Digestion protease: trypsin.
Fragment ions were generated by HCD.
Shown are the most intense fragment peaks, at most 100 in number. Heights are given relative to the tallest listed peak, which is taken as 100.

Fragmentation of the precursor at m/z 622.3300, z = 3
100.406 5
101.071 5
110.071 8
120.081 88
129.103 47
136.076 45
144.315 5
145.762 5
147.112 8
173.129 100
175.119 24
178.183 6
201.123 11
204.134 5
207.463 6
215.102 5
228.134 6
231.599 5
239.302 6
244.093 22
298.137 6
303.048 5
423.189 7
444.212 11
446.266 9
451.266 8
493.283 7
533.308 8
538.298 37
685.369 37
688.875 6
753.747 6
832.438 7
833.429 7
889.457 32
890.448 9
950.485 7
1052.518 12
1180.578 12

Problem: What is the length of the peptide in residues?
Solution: A total of 15 residues.

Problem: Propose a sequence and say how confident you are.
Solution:
#1 SLNELKQYGFFSYLR: 90%

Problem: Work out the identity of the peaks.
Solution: 101.07 [imm Q] | 120.08 [imm F] | 136.08 [imm Y] | 173.13 [a2] | 175.12 [y1] | 201.12 [b2] | 228.13 [internal LN] | 244.09 [internal NE] | 298.14 [b3-NH3] | 444.21 [b4] | 451.27 [y3] | 533.31 [internal LKQY] | 538.30 [y4] | 685.37 [y5] | 832.44 [y6] | 889.46 [y7] | 1052.52 [y8]

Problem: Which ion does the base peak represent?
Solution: The ion a2 accounts for m/z 173.129: the first 2 residues (SL), charge 1+, minus CO.

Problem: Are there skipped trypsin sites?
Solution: 1, after K6.

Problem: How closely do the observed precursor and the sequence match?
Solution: Computed m/z 622.3246, giving +8.7 ppm error.

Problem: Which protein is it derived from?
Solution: Structural maintenance of chromosomes protein 5 (SMC5, Q8IY18), residues 553 to 567.